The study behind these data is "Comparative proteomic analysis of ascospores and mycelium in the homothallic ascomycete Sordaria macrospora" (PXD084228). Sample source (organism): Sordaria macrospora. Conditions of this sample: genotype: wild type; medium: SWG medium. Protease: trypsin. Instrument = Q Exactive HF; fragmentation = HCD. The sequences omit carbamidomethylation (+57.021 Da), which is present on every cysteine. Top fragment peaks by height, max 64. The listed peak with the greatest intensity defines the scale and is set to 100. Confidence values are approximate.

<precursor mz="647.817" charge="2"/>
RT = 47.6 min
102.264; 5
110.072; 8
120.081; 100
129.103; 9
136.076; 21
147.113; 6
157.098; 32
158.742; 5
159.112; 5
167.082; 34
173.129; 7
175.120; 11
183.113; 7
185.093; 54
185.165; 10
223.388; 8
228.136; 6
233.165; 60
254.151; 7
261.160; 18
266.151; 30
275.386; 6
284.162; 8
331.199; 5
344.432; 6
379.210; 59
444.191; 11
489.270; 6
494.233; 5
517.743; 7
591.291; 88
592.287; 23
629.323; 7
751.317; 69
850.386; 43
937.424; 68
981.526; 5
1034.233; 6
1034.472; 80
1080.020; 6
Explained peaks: 175.12 (y(1)+) | 379.21 (y(3)+) | 494.23 (y(4)+) | 591.29 (y(5)+) | 751.32 (y(6)+) | 850.39 (y(7)+) | 937.42 (y(8)+) | 1034.47 (y(9)+) | 517.74 (y(9)++) | 261.16 (b(2)+) | 233.17 (a(2)+) | 157.10 (PS-CO internal) | 167.08 (PS-H2O internal) | 185.09 (PS internal) | 266.15 (PSV-H2O internal) | 284.16 (PSV internal) | 444.19 (PSVC internal) | 120.08 (immonium F)
ID: FLPSVCPDFGR
Estimated confidence: 0.99
Mods: only the fixed ones
Calculated mass: 1293.6176 Da
Share of listed intensity explained: 82%
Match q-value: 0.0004
Protein match: Chorismate mutase (SMACR_04794, A0A8S9A422)
Residues: 125-135
Neutral mass: 1293.619 Da
Order not shown by the fragments: F1-L2, F9-G10